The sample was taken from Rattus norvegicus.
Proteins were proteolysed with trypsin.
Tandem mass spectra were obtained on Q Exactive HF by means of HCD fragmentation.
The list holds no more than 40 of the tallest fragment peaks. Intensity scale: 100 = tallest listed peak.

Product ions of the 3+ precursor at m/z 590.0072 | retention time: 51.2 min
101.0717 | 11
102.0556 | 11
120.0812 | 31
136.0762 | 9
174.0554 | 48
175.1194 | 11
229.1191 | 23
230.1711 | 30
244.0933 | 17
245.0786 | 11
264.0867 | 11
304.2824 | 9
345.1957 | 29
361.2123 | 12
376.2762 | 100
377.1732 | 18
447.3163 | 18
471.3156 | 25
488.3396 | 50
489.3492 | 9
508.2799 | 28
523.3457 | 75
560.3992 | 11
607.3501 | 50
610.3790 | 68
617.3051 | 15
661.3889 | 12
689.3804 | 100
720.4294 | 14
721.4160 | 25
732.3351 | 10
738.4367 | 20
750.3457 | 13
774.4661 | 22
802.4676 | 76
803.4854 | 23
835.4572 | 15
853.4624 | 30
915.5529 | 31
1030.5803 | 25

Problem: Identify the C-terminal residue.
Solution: That is lysine (K).

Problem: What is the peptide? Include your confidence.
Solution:
1) (tmt)-LQW(diox)LLDQSFK(tmt) [highly likely, 90%]

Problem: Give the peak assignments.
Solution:
Q immonium: 101.0717
F immonium: 120.0812
int LD: 229.1191
intact tag: 230.1711
int DQ: 244.0933
y(4)-NH3²⁺: 361.2123
y(1): 376.2762
b(2): 471.3156
y(2): 523.3457
y(3): 610.3790
a(3): 661.3889
b(3): 689.3804
y(4)-H2O: 720.4294
y(4)-NH3: 721.4160
y(4): 738.4367
b(4): 802.4676
y(5)-H2O: 835.4572
y(5): 853.4624
b(5): 915.5529
b(6): 1030.5803

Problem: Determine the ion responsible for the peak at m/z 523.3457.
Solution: You are looking at y(2) at m/z 523.3457, which corresponds to the last 2 residues (FK), charge 1+.